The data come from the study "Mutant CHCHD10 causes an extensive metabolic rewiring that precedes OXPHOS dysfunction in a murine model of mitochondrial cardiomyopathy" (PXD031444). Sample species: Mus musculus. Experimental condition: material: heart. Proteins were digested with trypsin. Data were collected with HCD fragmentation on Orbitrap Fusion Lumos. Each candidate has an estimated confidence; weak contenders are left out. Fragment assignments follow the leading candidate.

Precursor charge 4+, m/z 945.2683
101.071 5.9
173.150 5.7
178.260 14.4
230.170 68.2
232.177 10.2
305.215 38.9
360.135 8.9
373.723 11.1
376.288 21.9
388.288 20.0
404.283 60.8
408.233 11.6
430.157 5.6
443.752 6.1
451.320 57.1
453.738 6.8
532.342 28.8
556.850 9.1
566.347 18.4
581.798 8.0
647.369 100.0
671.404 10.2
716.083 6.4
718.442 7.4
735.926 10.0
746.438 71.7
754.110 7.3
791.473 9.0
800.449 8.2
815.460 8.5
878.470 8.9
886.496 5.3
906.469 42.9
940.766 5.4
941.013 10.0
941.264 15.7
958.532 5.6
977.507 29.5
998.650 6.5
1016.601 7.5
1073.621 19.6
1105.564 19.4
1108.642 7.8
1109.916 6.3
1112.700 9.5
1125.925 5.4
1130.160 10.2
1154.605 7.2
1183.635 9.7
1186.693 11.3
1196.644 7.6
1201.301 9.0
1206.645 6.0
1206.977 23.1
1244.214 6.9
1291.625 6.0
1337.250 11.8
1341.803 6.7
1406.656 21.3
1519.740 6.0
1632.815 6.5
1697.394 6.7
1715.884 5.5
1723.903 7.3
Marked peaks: 451.320 (y1 +K(tmtpro)) | 566.347 (y2 +D) | 998.650 (y3 +K(tmtpro)) | 1112.700 (y4 +N) | 556.850 (y4++) | 1341.803 (y6 +TQ) | 671.404 (y6++) | 735.926 (y7++ +E) | 800.449 (y8++ +E) | 1016.601 (y9++ +K(tmtpro)) | 1073.621 (y10++ +N) | 716.083 (y10+++) | 1130.160 (y11++ +L) | 1186.693 (y12++ +I) | 791.473 (y12+++) | 1244.214 (y13++ +D) | 1337.250 (y15++ +GE) | 404.283 (b1 +(tmtpro)-V) | 532.342 (b2 +Q) | 647.369 (b3 +D) | 746.438 (b4 +V) | 906.469 (b5 +C(cam)) | 977.507 (b6 +A) | 1105.564 (b7 +Q) | 1291.625 (b9 +GE) | 1406.656 (b10 +D) | 1519.740 (b11 +I) | 1632.815 (b12 +L) | 1154.605 (b15++ +NK(tmtpro)E) | 1109.916 (b21+++) | 376.288 (a1) | 718.442 (a4) | 878.470 (a5) | 940.766 (precursor-H2O++++) | 941.013 (precursor-NH3++++) | 360.135 (internal-C(cam)AQ) | 430.157 (internal-QGED) | 101.071 (Q immonium) | 305.215 (intact tag) | 941.264 (precursor-NH3++++ iso1)
Possible sequences:
1. (tmtpro)-VQDVC(cam)AQGEDILNK(tmtpro)EETQNK(tmtpro)DK(tmtpro) (99%)
Precursor mass error: +2.1 ppm
Explained intensity: 73%
Backbone bonds with an ion: 19 of 21
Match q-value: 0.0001
Protein: Spectrin alpha chain, erythrocytic 1 (Spta1, P08032)
Position in protein: 1873-1894
Taxon: Mus musculus
Measured neutral mass: 3777.044 Da